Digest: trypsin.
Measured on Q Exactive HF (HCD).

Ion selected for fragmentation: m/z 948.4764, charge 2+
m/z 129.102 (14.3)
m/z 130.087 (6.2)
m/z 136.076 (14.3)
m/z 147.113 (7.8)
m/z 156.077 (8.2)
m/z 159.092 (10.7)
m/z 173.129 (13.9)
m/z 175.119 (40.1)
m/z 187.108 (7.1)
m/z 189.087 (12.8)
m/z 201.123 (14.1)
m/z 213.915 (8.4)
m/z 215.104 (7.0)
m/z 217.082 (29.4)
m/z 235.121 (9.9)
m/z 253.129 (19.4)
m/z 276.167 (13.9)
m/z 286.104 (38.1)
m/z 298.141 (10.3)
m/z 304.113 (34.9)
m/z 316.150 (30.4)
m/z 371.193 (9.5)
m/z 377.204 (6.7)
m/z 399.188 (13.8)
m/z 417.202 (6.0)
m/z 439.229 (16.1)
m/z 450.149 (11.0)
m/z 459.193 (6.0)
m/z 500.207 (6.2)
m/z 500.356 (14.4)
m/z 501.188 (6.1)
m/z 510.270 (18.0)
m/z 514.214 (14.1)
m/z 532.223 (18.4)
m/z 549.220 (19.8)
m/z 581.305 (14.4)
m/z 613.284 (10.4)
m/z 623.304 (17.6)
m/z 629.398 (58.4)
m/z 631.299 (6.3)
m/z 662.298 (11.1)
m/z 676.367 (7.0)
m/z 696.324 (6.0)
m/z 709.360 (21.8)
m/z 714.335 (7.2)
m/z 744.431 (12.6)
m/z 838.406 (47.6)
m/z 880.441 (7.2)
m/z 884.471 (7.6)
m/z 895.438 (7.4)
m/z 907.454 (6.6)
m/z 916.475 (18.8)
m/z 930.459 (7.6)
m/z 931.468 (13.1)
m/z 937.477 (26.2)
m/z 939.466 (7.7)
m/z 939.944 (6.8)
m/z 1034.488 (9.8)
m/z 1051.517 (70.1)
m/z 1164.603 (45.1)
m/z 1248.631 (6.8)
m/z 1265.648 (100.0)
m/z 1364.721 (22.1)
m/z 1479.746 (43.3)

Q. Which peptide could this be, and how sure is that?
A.
  SESIDVTLNVEQAAYTR, probable

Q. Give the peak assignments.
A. 136.076 = imm Y, 173.129 = internal SI-28, 175.119 = y1, 187.108 = internal DV-28, 189.087 = a2, 201.123 = internal SI, 215.104 = internal DV, 217.082 = b2, 276.167 = y2, 286.104 = b3-18, 298.141 = internal SID-18, 304.113 = b3, 316.150 = internal SID, 399.188 = b4-18, 417.202 = b4, 439.229 = y3, 510.270 = y4, 514.214 = b5-18, 532.223 = b5, 581.305 = y5, 613.284 = b6-18, 631.299 = b6, 709.360 = y6, 714.335 = b7-18, 838.406 = y7, 937.477 = y8, 939.466 = precursor-18^2+, 1034.488 = y9-17, 1051.517 = y9, 1164.603 = y10, 1248.631 = y11-17, 1265.648 = y11, 1364.721 = y12, 1479.746 = y13

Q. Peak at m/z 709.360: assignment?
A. The peak at m/z 709.360 is y6: the last 6 residues (QAAYTR), charge 1+.

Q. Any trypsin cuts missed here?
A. Missed cleavages: none.